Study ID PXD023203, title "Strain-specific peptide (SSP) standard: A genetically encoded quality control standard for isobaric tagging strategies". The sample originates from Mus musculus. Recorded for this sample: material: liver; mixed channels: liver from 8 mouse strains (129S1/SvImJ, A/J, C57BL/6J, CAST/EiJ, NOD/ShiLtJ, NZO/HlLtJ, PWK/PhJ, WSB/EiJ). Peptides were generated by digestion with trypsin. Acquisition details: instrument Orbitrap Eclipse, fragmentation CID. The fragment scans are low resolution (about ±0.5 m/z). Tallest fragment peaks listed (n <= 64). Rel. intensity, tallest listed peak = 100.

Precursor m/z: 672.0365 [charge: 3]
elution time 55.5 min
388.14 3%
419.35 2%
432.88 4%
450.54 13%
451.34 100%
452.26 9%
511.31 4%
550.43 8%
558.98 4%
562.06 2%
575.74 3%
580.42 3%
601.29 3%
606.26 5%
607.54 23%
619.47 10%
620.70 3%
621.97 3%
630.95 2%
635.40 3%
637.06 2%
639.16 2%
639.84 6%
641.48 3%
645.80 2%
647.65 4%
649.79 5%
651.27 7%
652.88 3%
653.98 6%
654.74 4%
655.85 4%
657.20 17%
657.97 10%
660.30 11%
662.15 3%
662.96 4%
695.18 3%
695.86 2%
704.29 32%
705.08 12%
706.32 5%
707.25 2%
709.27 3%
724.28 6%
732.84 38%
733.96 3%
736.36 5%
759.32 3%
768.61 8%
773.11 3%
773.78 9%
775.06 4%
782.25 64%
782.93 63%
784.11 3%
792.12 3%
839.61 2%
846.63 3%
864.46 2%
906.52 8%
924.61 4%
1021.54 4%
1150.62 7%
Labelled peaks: 451.34 -> y1 +K(tmtpro) | 550.43 -> y2 +V | 607.54 -> y3 +G | 864.46 -> y5 +QE | 619.47 -> b3 +(tmtpro)-SNI | 906.52 -> b6 +SSL | 1021.54 -> b7 +D | 511.31 -> b7^2 | 1150.62 -> b8 +E | 639.84 -> b9^2 +Q | 704.29 -> b10^2 +E | 732.84 -> b11^2 +G | 782.25 -> b12^2 +V | 452.26 -> y1 isotope
Putative IDs:
1. (tmtpro)-SNISSLDEQEGVK(tmtpro) (near certain)
PTMs: a TMTpro tag on the N-terminus and a TMTpro tag on K13; Calculated monoisotopic mass: 2013.0875 Da; Share of listed intensity explained: 52%